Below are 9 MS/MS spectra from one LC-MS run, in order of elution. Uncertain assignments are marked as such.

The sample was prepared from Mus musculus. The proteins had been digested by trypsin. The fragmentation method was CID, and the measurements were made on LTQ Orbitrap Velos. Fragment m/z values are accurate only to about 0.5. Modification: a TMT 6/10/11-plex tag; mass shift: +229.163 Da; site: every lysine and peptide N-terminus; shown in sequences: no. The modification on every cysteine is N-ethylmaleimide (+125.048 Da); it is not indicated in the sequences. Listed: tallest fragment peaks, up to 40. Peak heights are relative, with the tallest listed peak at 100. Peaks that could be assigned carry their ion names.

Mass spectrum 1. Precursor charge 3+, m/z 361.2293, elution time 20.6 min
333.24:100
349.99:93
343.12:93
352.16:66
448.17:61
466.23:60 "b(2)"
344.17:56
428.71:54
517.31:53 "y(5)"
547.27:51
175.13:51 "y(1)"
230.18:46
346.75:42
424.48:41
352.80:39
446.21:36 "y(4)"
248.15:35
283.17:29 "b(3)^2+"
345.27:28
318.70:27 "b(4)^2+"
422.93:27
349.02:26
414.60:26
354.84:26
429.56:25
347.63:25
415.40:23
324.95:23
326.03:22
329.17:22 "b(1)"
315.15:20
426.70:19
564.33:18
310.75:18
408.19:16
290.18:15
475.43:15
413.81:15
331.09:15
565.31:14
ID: VHVAASLR
Match confidence: 0.95
Other possibilities: none

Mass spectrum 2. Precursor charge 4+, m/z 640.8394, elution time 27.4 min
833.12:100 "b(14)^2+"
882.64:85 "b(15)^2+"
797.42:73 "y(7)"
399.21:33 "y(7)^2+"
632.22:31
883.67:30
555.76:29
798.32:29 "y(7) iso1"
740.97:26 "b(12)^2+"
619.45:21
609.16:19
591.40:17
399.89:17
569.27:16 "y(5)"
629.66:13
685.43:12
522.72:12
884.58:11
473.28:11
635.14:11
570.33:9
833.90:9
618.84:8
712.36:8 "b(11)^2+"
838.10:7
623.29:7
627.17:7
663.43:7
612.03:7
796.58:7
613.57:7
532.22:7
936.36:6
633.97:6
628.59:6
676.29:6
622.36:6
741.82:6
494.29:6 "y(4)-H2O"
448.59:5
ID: QEAAQLDRPGQGIAVPMGEAHR
Match confidence: 0.90
Other possibilities: none

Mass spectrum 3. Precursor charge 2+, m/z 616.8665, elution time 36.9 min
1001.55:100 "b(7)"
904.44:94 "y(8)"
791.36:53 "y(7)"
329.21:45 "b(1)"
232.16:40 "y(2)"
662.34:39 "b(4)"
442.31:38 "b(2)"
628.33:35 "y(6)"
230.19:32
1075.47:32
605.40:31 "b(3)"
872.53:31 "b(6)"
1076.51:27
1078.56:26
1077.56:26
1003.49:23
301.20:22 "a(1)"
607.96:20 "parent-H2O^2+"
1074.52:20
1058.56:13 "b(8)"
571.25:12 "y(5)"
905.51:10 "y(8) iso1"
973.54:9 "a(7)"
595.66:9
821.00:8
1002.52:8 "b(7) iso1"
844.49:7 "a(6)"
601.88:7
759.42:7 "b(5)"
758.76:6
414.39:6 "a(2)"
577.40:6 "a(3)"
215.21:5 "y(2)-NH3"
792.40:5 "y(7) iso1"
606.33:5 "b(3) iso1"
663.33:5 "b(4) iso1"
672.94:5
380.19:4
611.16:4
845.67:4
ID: VLYGPLEGR
Match confidence: 0.99
Other possibilities: none

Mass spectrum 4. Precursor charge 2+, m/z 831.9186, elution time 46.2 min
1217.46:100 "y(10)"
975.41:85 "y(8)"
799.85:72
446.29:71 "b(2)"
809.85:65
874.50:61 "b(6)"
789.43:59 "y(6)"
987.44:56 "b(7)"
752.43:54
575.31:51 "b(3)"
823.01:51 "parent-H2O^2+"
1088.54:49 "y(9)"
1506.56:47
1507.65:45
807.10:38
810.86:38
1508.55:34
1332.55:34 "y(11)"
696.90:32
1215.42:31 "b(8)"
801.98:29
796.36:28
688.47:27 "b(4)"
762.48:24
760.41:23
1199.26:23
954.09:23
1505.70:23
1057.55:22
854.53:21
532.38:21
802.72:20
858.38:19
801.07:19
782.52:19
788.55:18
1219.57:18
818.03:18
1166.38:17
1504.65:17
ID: TDEIGEICVSSR
Match confidence: 0.99
Other possibilities: none

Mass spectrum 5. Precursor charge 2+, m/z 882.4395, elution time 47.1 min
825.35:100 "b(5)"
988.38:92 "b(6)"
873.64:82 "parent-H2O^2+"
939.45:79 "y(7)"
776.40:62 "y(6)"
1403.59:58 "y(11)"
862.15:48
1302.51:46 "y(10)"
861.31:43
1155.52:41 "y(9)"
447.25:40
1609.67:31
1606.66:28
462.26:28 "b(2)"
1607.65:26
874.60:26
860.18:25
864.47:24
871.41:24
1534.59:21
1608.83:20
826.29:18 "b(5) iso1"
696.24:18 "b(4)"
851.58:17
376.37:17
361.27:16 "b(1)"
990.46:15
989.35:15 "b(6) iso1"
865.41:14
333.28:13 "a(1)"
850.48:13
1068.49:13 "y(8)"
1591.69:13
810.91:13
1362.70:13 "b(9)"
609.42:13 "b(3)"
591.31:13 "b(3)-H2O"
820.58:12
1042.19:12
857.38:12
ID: MTFSEYPYNNLR
Match confidence: 0.99
Other possibilities: none

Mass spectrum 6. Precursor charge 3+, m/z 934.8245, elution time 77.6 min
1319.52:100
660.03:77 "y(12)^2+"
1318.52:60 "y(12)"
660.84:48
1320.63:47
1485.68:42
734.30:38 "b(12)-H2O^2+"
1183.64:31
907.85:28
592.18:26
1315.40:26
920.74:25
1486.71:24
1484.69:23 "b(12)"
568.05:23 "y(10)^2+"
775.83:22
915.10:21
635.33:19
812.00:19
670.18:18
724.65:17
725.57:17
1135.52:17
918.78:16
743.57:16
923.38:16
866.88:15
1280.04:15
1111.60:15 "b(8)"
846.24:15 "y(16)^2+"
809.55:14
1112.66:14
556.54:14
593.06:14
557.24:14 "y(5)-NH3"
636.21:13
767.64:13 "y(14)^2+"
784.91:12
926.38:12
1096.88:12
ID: ILLENLGEASSQPSPTQYAQEAAR
Match confidence: 0.60
Other possibilities: none

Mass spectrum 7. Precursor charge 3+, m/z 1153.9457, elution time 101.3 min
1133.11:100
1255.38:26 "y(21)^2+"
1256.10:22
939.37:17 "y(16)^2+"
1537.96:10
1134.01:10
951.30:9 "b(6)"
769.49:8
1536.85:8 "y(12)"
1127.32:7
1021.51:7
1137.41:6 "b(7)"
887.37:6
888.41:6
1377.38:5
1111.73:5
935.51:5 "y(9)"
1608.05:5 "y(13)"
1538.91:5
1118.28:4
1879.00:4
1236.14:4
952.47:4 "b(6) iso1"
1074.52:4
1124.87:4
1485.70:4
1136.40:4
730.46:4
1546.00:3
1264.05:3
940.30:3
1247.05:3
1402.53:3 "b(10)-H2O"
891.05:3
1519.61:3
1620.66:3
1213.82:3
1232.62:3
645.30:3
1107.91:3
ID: M(+15.99)DTDQDWPSVYPTAAPFKPSAVPLPVR
Match confidence: 0.60
Other possibilities: none

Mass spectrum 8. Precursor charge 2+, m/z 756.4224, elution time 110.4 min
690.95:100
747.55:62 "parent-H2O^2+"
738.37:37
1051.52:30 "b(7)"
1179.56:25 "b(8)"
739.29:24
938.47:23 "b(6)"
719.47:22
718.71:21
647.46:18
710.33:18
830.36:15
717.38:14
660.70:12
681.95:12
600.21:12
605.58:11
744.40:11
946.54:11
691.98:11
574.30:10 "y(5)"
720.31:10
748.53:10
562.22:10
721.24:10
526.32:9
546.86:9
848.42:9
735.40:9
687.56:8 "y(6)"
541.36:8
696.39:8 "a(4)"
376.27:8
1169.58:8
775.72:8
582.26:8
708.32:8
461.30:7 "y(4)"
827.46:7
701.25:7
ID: MIYSTLLQNSI
Match confidence: 0.90
Other possibilities: none

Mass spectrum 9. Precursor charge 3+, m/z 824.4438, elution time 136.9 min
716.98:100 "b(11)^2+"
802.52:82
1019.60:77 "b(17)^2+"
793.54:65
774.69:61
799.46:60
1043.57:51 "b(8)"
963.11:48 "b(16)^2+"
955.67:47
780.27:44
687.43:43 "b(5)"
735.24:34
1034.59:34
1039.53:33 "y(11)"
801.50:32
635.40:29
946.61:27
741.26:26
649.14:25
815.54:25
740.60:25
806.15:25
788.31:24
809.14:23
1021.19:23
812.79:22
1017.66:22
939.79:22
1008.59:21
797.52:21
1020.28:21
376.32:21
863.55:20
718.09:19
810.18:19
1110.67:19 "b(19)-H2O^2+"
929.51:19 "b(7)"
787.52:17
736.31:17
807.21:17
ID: FGPGVIENPEYPNPALLSLTGG
Match confidence: 0.60
Other possibilities: none